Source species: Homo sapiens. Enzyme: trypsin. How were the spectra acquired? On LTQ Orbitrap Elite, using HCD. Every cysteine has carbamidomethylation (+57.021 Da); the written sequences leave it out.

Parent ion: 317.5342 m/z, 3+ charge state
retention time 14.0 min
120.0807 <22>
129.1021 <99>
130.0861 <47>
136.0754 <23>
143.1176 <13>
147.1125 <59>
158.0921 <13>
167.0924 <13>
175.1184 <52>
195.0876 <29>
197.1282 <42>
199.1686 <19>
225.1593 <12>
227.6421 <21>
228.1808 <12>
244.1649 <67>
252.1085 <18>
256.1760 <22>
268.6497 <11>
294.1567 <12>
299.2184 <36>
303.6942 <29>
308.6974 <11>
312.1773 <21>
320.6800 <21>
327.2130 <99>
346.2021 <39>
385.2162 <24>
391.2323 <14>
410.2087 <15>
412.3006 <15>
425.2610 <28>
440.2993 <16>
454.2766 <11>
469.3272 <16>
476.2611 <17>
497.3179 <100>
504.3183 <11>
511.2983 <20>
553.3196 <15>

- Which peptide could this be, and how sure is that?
  RVALGHGLK (confidence 0.99)

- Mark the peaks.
  y1 = 147.11 | y4 = 454.28 | y4^2 = 227.64 | y5 = 511.30 | b2 = 256.18 | b3 = 327.21 | b4 = 440.30 | b5 = 497.32 | b7^2 = 346.20 | y1-H2O = 129.10 | y1-NH3 = 130.09 | b2-NH3^2 = 120.08 | a2 = 228.18 | a3 = 299.22 | a4 = 412.30 | a5 = 469.33 | internal-GH-CO = 167.09 | internal-GH = 195.09 | internal-GHG = 252.11

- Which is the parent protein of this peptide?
  FACT complex subunit SSRP1 (SSRP1, Q08945), residues 55 to 63.